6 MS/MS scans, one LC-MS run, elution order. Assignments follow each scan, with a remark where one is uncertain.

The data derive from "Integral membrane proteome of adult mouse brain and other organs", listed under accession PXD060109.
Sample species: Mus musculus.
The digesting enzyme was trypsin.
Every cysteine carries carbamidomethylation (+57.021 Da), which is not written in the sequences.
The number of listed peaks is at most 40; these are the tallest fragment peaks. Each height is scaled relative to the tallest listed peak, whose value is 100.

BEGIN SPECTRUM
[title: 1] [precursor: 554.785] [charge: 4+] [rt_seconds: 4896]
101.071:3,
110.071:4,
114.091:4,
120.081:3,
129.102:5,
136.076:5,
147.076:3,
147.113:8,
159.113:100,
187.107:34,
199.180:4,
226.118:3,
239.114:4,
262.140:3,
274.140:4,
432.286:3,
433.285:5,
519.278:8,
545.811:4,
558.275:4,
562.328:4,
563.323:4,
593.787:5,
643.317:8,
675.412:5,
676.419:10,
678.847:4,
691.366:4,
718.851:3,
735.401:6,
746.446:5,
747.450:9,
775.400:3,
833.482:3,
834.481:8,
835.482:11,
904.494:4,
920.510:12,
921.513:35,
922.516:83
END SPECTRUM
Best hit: THQNTPLHWAVAAGNVSAVDK
Conf.: 0.90
Chemical formula: C97H150N30O30; Calculated monoisotopic mass: 2215.1134 Da; Intensity explained: 13%; Protein: Palmitoyltransferase ZDHHC13 (Zdhhc13, Q9CWU2); Protein positions: 215-235
Identified fragments: imm Q (101.07), imm H (110.07), y1-H2O (129.10), y1 (147.11), b2 (239.11), y2 (262.14), y5 (519.28), b9++ (558.28), b10++ (593.79), b11++ (643.32), b12++ (678.85)

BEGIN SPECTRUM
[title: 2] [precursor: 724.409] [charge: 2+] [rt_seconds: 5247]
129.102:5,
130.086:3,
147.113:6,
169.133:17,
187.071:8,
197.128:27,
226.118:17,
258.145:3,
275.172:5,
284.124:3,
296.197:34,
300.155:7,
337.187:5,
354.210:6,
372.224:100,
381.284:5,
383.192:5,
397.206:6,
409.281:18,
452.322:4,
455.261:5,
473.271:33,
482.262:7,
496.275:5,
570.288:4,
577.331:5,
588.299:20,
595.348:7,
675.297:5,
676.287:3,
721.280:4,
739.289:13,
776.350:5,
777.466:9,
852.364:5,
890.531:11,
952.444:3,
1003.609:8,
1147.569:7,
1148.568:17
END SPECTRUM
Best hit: GATSQLLTVTVTTR
Conf.: 0.60
Identified fragments: y5 (577.33), y8 (890.53), y9 (1003.61)

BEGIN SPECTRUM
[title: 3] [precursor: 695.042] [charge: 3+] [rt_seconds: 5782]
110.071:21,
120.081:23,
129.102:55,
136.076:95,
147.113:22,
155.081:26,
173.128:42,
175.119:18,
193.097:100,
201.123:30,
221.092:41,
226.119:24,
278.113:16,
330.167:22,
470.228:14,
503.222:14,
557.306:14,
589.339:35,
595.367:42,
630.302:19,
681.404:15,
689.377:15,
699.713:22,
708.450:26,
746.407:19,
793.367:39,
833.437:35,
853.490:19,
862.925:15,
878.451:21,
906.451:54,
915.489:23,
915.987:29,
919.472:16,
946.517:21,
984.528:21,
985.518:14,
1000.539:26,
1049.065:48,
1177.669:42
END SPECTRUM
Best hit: QRVDMYLPEDKIGLHLR
Conf.: 0.90
Chemical formula: C92H151N27O26S; Calculated monoisotopic mass: 2082.1044 Da; Intensity explained: 36%; Protein: Sucrase-isomaltase, intestinal (Sis, F8VQM5); Protein positions: 766-782
Identified fragments: imm H (110.07), imm Y (136.08), y1 (175.12), PEDK internal (470.23), y10++ (589.34), y5 (595.37), b5 (630.30), y6 (708.45), b6 (793.37), a7 (878.45), b7 (906.45), y10 (1177.67)

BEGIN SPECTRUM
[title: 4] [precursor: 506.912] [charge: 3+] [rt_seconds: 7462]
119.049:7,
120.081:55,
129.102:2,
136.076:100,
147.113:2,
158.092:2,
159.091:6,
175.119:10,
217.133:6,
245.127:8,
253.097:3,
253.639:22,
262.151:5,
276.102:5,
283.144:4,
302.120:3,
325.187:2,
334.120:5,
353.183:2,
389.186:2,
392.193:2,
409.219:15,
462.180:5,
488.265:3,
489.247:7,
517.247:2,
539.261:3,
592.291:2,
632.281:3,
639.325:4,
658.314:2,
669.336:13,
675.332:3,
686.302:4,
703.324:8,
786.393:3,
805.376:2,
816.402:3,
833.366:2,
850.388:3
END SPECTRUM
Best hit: WM(ox)QLGAFYPFSR
Conf.: 0.99
Chemical formula: C73H99N17O17S; Calculated monoisotopic mass: 1517.7126 Da; Intensity explained: 88%
Identified fragments: imm F (120.08), imm Y (136.08), y1-NH3 (158.09), imm W (159.09), y1 (175.12), y2-NH3 (245.13), y4++ (253.64), y2 (262.15), M(ox)Q internal (276.10), b2 (334.12), M(ox)QL internal (389.19), y3-NH3 (392.19), y3 (409.22), b3 (462.18), y4-H2O (488.27), y4-NH3 (489.25), b5 (632.28), b6-CH4SO (639.33), y11-NH3++ (658.31), y5 (669.34), a6 (675.33), b6-NH3 (686.30), b6 (703.32), b7-CH4SO (786.39), y6 (816.40), b7-NH3 (833.37), b7 (850.39)

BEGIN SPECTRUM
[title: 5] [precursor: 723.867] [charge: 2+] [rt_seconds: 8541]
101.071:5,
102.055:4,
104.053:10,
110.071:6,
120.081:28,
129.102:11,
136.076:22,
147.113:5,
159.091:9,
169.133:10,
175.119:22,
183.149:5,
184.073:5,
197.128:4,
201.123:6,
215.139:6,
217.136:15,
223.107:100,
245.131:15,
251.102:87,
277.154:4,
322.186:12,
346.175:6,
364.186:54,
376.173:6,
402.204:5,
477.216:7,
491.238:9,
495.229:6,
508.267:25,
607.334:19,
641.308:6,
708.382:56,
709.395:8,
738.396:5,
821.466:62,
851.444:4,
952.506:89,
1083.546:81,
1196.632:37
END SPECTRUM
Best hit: SYLMMLTVWFR
Conf.: 0.99
Chemical formula: C69H103N15O15S2; Calculated monoisotopic mass: 1445.7199 Da; Intensity explained: 91%; Protein: 2-acylglycerol O-acyltransferase 2 (Mogat2, Q80W94); Protein positions: 137-147
Identified fragments: imm M (104.05), imm F (120.08), imm Y (136.08), imm W (159.09), y1 (175.12), LT-H2O internal (197.13), TV internal (201.12), LT internal (215.14), LM-CO internal (217.14), a2 (223.11), LM internal (245.13), b2 (251.10), YL internal (277.15), y2 (322.19), b3-H2O (346.18), b3 (364.19), LMM internal (376.17), b4-H2O (477.22), y3-NH3 (491.24), b4 (495.23), y3 (508.27), y4 (607.33), y5 (708.38), y6 (821.47), y7 (952.51), y8 (1083.55), y9 (1196.63)

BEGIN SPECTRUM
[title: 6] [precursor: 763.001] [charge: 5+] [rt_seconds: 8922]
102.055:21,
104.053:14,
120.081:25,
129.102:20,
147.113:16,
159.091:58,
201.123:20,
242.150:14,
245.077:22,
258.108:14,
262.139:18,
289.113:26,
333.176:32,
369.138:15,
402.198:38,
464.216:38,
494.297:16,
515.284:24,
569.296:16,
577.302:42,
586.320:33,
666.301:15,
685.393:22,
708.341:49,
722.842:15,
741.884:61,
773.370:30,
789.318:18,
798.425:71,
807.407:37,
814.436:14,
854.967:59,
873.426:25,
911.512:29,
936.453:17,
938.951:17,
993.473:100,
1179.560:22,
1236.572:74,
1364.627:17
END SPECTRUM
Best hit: KVVGIEEHTVGFGELLLLMSLTLDGLTGVSQDHM(ox)R
Conf.: 0.90
Chemical formula: C167H276N44O53S2; Calculated monoisotopic mass: 3809.9696 Da; Intensity explained: 36%; Protein: Solute carrier family 35 member B1 (Slc35b1, P97858); Protein positions: 160-194
Identified fragments: imm E (102.06), imm M (104.05), imm F (120.08), y8-H2O++ (464.22), y12++ (666.30), y13++ (722.84), b14++ (741.88), y14++ (773.37), y6 (789.32), b15++ (798.43), b16++ (854.97), y16++ (873.43), b17++ (911.51), y17++ (938.95)
Likely interfering peptide: SSNLLAVETASLEEQLQGWGEVMLMADK, charge 4, m/z 763.13; its peaks: y1 (147.11), y2 (262.14), b3 (289.11), y3 (333.18), b4 (402.20), b5 (515.28), y5 (577.30), b6 (586.32), b7 (685.39), y6 (708.34), y7 (807.41), b8 (814.44), y8 (936.45), y9 (993.47), y10 (1179.56), y11 (1236.57), y12 (1364.63)